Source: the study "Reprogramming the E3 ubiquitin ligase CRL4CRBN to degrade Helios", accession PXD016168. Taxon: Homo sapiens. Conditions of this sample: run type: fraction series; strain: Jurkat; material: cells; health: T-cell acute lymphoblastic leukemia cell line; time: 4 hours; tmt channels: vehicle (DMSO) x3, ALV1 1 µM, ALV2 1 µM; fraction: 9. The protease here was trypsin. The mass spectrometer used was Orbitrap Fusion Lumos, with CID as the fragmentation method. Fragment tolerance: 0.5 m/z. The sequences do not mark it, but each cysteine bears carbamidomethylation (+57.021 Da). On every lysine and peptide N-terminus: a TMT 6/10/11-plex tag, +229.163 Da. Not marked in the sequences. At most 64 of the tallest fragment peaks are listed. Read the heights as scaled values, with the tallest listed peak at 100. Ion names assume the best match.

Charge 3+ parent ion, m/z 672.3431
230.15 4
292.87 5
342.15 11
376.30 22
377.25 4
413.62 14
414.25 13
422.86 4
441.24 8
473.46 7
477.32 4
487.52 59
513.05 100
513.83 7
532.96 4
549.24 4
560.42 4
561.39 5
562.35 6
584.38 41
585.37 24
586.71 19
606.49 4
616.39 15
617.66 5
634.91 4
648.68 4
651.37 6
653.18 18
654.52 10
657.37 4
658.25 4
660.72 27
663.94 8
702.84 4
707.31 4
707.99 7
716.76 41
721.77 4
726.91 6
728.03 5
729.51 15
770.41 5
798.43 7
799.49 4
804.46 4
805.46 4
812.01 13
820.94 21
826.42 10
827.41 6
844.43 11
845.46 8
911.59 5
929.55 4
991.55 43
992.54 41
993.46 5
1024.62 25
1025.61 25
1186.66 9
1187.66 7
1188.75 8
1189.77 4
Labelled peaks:
487.52	y(4)
584.38	y(5)
292.87	y(5)++
798.43	y(7)
1024.62	y(9)
513.05	y(9)++
586.71	y(10)++
549.24	b(3)
844.43	b(6)
991.55	b(7)
716.76	b(11)++
826.42	b(6)-H2O
799.49	y(7) isotope
827.41	b(6)-H2O isotope
845.46	b(6) isotope
Best candidate: DM[Oxidation]GPPTFPEDVPALQR (strong, 90%)
Mods: oxidation on M2; Chemical formula: C86[13C]4H140N21[15N]O28S; Error: +2.1 ppm; Matched intensity: 46%; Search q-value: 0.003; Protein: Leucine zipper putative tumor suppressor 1 (LZTS1, Q9Y250); Protein's organism: Homo sapiens; Precursor neutral mass: 2014.007 Da